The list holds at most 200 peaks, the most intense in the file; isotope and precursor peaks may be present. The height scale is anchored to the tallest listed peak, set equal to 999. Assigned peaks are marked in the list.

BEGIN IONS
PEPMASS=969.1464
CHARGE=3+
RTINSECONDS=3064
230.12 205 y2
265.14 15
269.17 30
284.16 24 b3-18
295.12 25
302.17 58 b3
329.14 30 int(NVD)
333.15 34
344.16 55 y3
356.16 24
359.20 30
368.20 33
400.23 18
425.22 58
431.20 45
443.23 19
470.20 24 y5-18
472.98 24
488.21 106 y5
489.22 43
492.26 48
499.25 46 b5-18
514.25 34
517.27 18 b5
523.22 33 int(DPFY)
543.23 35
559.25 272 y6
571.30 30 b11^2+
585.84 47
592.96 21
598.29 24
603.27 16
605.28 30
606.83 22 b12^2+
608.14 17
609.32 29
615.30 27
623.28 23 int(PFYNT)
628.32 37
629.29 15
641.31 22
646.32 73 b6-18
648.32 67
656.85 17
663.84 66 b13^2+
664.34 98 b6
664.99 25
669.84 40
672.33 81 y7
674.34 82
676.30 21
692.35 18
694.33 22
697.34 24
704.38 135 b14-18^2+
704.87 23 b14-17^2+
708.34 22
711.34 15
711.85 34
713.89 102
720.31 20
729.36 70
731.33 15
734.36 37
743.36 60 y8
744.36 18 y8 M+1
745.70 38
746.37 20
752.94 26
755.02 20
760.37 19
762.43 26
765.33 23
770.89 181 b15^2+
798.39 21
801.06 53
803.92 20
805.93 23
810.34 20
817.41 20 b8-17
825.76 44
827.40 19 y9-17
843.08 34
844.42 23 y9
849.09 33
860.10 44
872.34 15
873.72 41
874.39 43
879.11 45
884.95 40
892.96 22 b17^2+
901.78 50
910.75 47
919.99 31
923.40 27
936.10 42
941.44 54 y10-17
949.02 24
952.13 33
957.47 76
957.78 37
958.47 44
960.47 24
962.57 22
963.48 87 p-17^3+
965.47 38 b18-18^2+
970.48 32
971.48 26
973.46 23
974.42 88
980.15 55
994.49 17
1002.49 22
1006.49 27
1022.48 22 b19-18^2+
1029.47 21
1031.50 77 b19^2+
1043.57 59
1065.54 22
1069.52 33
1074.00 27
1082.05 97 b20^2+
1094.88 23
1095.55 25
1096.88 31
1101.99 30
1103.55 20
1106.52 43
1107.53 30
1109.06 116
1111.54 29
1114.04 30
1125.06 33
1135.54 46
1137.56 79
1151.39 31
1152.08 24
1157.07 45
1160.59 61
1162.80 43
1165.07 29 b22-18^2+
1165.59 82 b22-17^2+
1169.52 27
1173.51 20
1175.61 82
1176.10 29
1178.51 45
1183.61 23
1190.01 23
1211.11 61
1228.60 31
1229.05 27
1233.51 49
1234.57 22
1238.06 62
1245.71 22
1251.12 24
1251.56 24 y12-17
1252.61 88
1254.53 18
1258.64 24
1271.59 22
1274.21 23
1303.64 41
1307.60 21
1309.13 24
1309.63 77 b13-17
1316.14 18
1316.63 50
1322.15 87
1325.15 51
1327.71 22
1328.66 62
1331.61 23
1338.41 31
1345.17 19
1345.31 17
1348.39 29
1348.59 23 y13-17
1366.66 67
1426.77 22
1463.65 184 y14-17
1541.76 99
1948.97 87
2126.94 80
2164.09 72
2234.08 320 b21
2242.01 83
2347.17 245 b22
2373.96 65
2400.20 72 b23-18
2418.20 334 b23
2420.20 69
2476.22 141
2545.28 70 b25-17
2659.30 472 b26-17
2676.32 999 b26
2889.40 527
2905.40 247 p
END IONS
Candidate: TTVTNFGLAHVANVDPFYNTALAGSNPN
Conf.: 90%
Error: +4.5 ppm; Share of listed intensity explained: 46%; Cleavages seen: 15 of 27; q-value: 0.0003; Precursor neutral mass: 2904.417 Da; Specificity: one end was not made by the enzyme; Residues whose order the peaks leave open: T1-V3, T4-N5, G7-V11, V14-D15, P16-F17, Y18-N19, G24-S25, P27-N28

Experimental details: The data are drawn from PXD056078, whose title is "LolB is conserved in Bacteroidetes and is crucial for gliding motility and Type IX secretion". Origin (species): Flavobacterium johnsoniae. Proteins were subjected to digestion with trypsin. Source instrument: timsTOF Pro.